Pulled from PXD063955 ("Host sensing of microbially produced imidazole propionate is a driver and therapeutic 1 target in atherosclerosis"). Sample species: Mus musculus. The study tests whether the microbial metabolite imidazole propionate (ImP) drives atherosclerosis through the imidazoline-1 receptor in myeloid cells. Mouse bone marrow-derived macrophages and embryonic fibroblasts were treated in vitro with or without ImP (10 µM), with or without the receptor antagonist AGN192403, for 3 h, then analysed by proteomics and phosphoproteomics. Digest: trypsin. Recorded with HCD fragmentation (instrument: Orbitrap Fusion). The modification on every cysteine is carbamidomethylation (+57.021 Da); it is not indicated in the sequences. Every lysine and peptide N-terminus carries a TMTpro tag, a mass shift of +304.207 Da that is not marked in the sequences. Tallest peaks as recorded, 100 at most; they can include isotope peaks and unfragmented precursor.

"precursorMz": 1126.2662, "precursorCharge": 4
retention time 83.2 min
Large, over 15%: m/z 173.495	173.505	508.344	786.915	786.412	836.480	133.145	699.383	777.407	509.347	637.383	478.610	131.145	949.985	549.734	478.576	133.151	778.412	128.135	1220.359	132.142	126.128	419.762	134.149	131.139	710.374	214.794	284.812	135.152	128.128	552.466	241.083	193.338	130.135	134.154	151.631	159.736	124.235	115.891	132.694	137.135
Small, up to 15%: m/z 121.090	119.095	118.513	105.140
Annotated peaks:
* 508.344 = y2
* 637.383 = y3
* 836.480 = y5
* 699.383 = b9(2+)
* 786.412 = b11(2+)
* 949.985 = b14(2+)
* 777.407 = b11-18(2+)
* 126.128 = tag reporter
* 128.128 = tag reporter
* 128.135 = tag reporter
* 130.135 = tag reporter
* 131.139 = tag reporter
* 131.145 = tag reporter
* 132.142 = tag reporter
* 133.145 = tag reporter
* 133.151 = tag reporter
* 134.149 = tag reporter
* 134.154 = tag reporter
* 135.152 = tag reporter
* 509.347 = y2+i
* 786.915 = b11(2+)+i
Plausible peptides: {"KEGGGDSSASSPTEEEQEQGEMSACSDEGTAQEGK": "60%", "something unlisted": "40%"}